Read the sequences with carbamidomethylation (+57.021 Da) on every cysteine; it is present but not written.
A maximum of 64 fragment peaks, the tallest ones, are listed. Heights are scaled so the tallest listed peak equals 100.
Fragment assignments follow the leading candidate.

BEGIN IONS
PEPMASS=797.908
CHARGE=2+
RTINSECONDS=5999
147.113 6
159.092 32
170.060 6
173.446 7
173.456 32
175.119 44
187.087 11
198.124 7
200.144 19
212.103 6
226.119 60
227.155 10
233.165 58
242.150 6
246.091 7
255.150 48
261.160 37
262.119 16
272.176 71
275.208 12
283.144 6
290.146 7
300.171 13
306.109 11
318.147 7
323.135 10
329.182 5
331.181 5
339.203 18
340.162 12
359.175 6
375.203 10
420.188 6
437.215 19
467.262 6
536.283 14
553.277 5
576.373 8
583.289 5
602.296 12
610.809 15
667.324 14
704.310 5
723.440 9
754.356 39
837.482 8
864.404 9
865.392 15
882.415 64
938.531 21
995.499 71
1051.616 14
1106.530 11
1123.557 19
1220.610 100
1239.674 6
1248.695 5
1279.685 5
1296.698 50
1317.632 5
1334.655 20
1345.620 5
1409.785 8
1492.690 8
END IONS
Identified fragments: y1 +R (175.119) | y2 +D (290.146) | y3 +F (437.215) | y4 +V (536.283) | y5 +M (667.324) | y6 +S (754.356) | y7 +Q (882.415) | y8 +I (995.499) | y9 +Q (1123.557) | y10 +P (1220.610) | y10^2 (610.809) | y11 +N (1334.655) | b2 +IF (261.160) | b3 +N (375.203) | y3-NH3 (420.188) | y7-H2O (864.404) | y7-NH3 (865.392) | y9-NH3 (1106.530) | y9-H2O^2 (553.277) | y10-NH3^2 (602.296) | y11-NH3 (1317.632) | b5-NH3 (583.289) | a2 (233.165) | internal PQ-CO (198.124) | internal NP (212.103) | internal PQ (226.119) | internal QI (242.150) | internal FN (262.119) | internal SMV (318.147) | internal IQS (329.182) | internal PQI (339.203) | internal NPQ (340.162) | internal PQIQ (467.262)
Interpretation: IFNPQIQSMVFDR [almost certain, 99%]
Modified residues: none; Chemical formula: C72H111N19O20S; Monoisotopic mass: 1593.7973 Da; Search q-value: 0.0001; Taxon: Fusobacterium nucleatum; Measured neutral mass: 1593.801 Da
Likely interfering peptide: WLGGMLTNFSTIKK, charge 2, m/z 798.44; its peaks: y1 (147.113) | y2 (275.208) | b2 (300.171) | y5 (576.373) | y6 (723.440) | y7 (837.482) | y8 (938.531) | y9 (1051.616) | y11 (1239.674) | y12 (1296.698) | y13 (1409.785)

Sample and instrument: The biological material was derived from Fusobacterium nucleatum subsp. nucleatum ATCC 23726. Conditions of this sample: strain: ATCC 23726; material: cells; genome: NZ_CP028109.1. The protease here was trypsin. Mass spectrometer: Orbitrap Fusion. Fragmentation method: HCD.